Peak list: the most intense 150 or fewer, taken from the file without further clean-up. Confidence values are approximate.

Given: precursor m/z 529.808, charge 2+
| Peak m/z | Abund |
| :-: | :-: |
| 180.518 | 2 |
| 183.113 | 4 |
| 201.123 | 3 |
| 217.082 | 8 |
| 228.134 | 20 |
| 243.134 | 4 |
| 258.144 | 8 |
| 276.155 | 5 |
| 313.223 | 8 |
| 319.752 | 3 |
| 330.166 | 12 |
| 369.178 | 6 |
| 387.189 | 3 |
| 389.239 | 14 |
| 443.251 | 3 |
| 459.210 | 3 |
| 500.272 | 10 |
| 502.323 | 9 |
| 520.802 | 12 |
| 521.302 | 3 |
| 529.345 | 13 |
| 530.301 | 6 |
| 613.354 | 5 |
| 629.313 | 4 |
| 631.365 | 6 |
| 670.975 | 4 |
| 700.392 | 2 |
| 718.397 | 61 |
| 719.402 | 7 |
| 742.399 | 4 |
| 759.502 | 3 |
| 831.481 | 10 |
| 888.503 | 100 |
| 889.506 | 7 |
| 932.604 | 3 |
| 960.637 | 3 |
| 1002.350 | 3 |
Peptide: GIGISELLEK - firm
Formula: C47H83N11O16; Explained intensity: 80%; Bonds covered: 7 of 9; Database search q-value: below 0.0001; Source protein: Translation initiation factor IF-2 (infB, Q8KFT1); Residues: 561-570; Protein's organism: Chlorobaculum tepidum; Precursor neutral mass: 1057.601 Da
Identified fragments:
276.155  y2
389.239  y3
502.323  y4
631.365  y5
718.397  y6
831.481  y7
888.503  y8
228.134  b3
258.144  y2-H2O
613.354  y5-H2O
700.392  y6-H2O
520.802  prec-H2O++
183.113  int(IS-H2O)
201.123  int(IS)
217.082  int(SE)
243.134  int(EL)
330.166  int(ISE)
387.189  int(GISE)
443.251  int(ISEL)
521.302  prec-H2O++ isotope
719.402  y6 isotope
889.506  y8 isotope

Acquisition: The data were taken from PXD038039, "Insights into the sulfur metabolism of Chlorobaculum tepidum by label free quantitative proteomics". Sample: Chlorobaculum tepidum TLS. The sample: material: whole cell lysate; time: 40 hours post incubation. The proteins underwent trypsin digestion. The data were collected using HCD fragmentation.